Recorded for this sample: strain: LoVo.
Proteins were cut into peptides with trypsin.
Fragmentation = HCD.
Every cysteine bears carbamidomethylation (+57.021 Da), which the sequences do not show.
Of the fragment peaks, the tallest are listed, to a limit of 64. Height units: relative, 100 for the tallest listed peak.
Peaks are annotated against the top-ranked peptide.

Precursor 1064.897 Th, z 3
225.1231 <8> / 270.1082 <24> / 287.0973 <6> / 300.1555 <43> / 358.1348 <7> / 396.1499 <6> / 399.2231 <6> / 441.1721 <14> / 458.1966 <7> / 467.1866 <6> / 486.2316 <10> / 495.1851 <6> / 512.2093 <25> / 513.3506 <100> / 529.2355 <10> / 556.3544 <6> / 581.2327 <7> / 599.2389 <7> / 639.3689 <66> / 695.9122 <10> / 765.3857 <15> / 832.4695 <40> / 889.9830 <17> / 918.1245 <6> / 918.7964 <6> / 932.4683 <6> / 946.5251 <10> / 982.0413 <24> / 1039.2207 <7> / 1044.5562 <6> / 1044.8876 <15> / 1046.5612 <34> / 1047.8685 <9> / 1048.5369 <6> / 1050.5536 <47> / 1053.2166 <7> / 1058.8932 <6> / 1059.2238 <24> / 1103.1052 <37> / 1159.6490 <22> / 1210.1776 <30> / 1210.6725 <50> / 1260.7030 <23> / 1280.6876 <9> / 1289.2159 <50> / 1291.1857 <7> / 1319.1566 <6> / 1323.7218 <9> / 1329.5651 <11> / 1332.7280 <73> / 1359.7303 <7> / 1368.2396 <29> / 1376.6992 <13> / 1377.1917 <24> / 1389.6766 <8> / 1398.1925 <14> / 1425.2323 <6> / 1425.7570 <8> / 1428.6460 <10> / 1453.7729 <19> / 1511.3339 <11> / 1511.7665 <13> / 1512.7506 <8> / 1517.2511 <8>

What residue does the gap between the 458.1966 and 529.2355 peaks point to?
gap=71.0389; residue=alanine (A); residue mass=71.0371

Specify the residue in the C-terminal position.
R = arginine.

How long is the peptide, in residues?
Number of residues: 29.

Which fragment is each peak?
b2-NH3 270.1082, int(DGN) 287.0973, int(ALD) 300.1555, int(DGNA) 358.1348, b4-NH3 441.1721, b4 458.1966, b10-NH3++ 486.2316, b5-NH3 512.2093, y4 513.3506, b5 529.2355, b6-NH3 599.2389, y11++ 639.3689, y12++ 695.9122, b15++ 765.3857, y14++ 832.4695, y15++ 889.9830, y16++ 946.5251, y17++ 982.0413, y18++ 1046.5612, parent-H2O+++ 1058.8932, parent-NH3+++ 1059.2238, y19++ 1103.1052, y20++ 1159.6490, y21++ 1210.1776, y21++ M+1 1210.6725, y22++ 1260.7030, y23-NH3++ 1280.6876, y23++ 1289.2159, y24-H2O++ 1323.7218, y24++ 1332.7280, y25-NH3++ 1359.7303, y25++ 1368.2396, y27++ 1453.7729

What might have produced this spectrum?
[Carbamyl]-KDGNASGTTLLEALDCILPPTRPTDKPLR
Match confidence: almost certain, 98%
Next best: n/a

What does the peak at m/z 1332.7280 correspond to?
Peak m/z 1332.7280 -> y24++: the last 24 residues (SGTTLLEALDCILPPTRPTDKPLR), charge 2+.